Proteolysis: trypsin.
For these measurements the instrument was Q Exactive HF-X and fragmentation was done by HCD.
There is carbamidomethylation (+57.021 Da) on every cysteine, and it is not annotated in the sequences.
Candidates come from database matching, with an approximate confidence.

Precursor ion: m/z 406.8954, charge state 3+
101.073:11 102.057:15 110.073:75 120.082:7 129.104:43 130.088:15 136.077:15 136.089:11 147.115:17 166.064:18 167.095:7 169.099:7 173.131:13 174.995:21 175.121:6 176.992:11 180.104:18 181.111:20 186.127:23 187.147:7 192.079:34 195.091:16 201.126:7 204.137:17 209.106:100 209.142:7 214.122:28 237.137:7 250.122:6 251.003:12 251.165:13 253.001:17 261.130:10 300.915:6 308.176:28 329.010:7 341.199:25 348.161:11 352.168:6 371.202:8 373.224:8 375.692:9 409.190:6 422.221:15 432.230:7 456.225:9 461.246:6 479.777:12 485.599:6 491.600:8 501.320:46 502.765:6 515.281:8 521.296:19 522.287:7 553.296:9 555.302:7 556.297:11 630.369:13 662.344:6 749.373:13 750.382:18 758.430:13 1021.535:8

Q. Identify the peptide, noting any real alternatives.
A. IM(+15.99)SLQEPTRK
Posterior probability: 99%
Runners-up: none in contention

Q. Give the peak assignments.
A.
* 147.115 = y1
* 501.320 = y4
* 251.165 = y4^2
* 630.369 = y5
* 758.430 = y6
* 479.777 = y8^2
* 553.296 = y9^2
* 261.130 = b2
* 348.161 = b3
* 461.246 = b4
* 129.104 = y1-H2O
* 130.088 = y1-NH3
* 371.202 = y6-NH3^2
* 521.296 = y9-CH4SO^2
* 101.073 = Imm-Q
* 102.057 = Imm-E

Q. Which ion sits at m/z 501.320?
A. The peak at m/z 501.320 is the ion y4, which here means the last 4 residues (PTRK), charge 1+.

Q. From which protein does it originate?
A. Tryptophan--tRNA ligase (trpS, A0A1D2LWH5, Brochothrix thermosphacta), residues 184 to 193.